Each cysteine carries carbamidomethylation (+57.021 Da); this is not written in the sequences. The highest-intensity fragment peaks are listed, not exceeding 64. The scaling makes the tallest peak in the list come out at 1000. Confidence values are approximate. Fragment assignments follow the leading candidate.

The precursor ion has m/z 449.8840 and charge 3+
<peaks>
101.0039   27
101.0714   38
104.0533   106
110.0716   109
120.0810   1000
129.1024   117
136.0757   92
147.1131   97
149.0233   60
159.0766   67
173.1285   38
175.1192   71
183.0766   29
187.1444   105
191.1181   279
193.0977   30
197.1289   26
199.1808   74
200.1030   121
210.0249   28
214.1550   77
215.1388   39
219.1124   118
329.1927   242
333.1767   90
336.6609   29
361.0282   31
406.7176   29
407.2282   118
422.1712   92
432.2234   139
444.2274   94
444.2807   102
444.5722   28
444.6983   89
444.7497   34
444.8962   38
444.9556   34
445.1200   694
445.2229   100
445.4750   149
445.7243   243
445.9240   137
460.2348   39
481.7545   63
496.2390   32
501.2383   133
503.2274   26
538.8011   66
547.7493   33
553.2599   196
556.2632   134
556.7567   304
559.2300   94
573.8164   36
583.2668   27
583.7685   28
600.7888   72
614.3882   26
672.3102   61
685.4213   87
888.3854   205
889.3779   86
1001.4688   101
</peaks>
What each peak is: imm Q (101.0714), imm H (110.0716), imm F (120.0810), y1-H2O (129.1024), y1 (147.1131), a2 (191.1181), int(AQ) (200.1030), b2 (219.1124), y5^2 (336.6609), y3 (422.1712), y7^2 (444.6983), y8^2 (501.2383), y9-H2O^2 (556.2632), y9-NH3^2 (556.7567), y4 (559.2300), y10^2 (600.7888), y5 (672.3102), y7 (888.3854), y8 (1001.4688)
What it could be:
1) FAQLSELHCDK, 0.99
PTMs: only the fixed ones; Chemical formula: C58H90N16O19S; Calculated mass: 1346.6289 Da; Mass error: +1.0 ppm; Intensity explained: 45%; Bond coverage: 8 of 10; Order taken from the database: S5-E6, C9-D10

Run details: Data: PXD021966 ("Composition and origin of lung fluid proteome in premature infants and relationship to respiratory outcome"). Taxonomy: Homo sapiens. Proteolysis: trypsin. Which instrument and fragmentation? Q Exactive and HCD.